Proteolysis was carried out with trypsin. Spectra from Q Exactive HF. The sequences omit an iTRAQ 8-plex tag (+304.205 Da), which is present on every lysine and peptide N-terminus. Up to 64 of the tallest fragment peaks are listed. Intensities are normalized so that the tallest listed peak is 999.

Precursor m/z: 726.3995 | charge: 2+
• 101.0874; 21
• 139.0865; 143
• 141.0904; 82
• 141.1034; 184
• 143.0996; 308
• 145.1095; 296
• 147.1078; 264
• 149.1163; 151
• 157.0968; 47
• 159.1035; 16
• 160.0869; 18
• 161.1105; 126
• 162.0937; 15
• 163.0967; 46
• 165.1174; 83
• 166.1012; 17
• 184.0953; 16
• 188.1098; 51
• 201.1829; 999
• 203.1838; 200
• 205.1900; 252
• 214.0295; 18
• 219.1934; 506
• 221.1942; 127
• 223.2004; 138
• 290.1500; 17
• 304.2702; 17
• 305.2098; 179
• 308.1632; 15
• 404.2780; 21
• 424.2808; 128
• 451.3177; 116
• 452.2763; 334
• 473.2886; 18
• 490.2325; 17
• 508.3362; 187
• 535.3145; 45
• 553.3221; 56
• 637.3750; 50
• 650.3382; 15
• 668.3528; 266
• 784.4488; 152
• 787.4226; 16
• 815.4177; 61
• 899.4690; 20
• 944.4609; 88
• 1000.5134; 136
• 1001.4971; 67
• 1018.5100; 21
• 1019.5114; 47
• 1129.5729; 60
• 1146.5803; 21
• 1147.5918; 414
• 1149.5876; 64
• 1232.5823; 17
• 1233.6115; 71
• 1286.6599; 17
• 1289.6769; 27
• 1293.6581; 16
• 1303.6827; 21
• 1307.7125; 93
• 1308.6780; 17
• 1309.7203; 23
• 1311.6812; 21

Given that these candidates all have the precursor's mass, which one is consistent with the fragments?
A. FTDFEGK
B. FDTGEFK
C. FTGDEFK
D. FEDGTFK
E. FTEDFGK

Answer: A

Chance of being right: 99%
Peak annotations:
305.2098,intact tag
424.2808,a1
451.3177,y1
452.2763,b1
508.3362,y2
535.3145,b2-H2O
553.3221,b2
637.3750,y3
650.3382,b3-H2O
668.3528,b3
784.4488,y4
787.4226,a4
815.4177,b4
899.4690,y5
944.4609,b5
1000.5134,y6
1001.4971,b6